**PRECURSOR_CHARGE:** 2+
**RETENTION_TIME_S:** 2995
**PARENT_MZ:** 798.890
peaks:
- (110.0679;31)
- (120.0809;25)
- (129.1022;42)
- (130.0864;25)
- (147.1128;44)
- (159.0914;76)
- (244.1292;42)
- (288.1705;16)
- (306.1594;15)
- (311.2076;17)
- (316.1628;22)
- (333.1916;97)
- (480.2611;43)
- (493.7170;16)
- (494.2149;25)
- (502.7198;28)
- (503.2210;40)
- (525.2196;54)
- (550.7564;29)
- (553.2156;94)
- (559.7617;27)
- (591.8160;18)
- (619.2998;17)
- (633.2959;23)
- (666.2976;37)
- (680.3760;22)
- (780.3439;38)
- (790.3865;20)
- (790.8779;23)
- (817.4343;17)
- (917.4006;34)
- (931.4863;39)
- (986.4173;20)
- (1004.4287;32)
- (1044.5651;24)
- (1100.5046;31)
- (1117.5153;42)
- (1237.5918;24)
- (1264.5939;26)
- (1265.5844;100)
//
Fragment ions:
ion	m/z
y1	147.1128
y2	333.1916
y3	480.2611
y5	680.3760
y6	817.4343
y7	931.4863
y8	1044.5651
b6	553.2156
b7	666.2976
b8	780.3439
b9	917.4006
b10	1004.4287
b10++	502.7198
b11	1117.5153
b12	1264.5939
y1-H2O	129.1022
y1-NH3	130.0864
y2-NH3	316.1628
b10-H2O	986.4173
b10-H2O++	493.7170
a6	525.2196
imm(F)	120.0809
imm(W)	159.0914
Leading candidate: FN(-nh3)GGGHINHSLFWK 0.65
Neutral mass: 1595.765 Da

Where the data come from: The sample was obtained from Sordaria macrospora. Conditions of this sample: strain: R19027 (wild type); genotype: wild type; genome: PRJNA391581; material: mycelium; time: 7 days; medium: BMM liquid medium; method: trypsin digestion, pH 8. Enzymatic digestion was performed using trypsin.